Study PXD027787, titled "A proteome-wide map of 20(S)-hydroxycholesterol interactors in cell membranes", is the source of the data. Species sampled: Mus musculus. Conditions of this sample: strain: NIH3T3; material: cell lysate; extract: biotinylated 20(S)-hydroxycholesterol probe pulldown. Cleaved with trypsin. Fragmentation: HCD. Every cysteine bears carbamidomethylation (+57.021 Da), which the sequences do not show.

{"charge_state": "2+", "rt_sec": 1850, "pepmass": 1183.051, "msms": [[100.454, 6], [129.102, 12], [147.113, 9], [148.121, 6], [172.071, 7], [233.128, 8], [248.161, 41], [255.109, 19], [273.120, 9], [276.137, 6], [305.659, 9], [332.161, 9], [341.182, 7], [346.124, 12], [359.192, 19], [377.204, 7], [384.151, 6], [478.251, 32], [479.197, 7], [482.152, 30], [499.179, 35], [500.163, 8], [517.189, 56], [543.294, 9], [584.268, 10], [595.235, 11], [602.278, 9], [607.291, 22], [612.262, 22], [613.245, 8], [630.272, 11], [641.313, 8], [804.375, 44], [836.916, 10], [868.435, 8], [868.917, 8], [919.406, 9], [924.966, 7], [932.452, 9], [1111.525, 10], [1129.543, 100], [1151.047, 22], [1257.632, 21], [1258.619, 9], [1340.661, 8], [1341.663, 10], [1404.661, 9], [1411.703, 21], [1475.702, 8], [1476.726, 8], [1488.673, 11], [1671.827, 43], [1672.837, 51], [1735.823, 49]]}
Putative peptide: NGTEDLPYAM(ox)KPIDYYTETK
Chance of being right: 0.99
Formula: C105H157N23O37S | Calculated monoisotopic mass: 2364.0831 Da | Matched intensity: 81% | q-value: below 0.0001 | Protein: Sterol-4-alpha-carboxylate 3-dehydrogenase, decarboxylating (Nsdhl, Q9R1J0) | Organism: Mus musculus
Fragment annotation:
y1-H2O: 129.102
y1: 147.113
b2: 172.071
y2: 248.161
b3-H2O: 255.109
b3: 273.120
int(M(ox)K): 276.137
int(PYA): 332.161
int(TED): 346.124
y3-H2O: 359.192
y3: 377.204
b4-H2O: 384.151
y4: 478.251
int(PYAM(ox)): 479.197
b5-H2O: 499.179
b5-NH3: 500.163
b5: 517.189
a6: 602.278
int(PYAM(ox)K): 607.291
b6-H2O: 612.262
b6-NH3: 613.245
b6: 630.272
y5: 641.313
y6: 804.375
y7: 919.406
y15^2+: 924.966
y9-H2O: 1111.525
y9: 1129.543
p-CH4SO^2+: 1151.047
y10: 1257.632
y11: 1404.661
y12-CH4SO: 1411.703
y12: 1475.702
y14-CH4SO: 1671.827
y14-CH4SO isotope: 1672.837
y14: 1735.823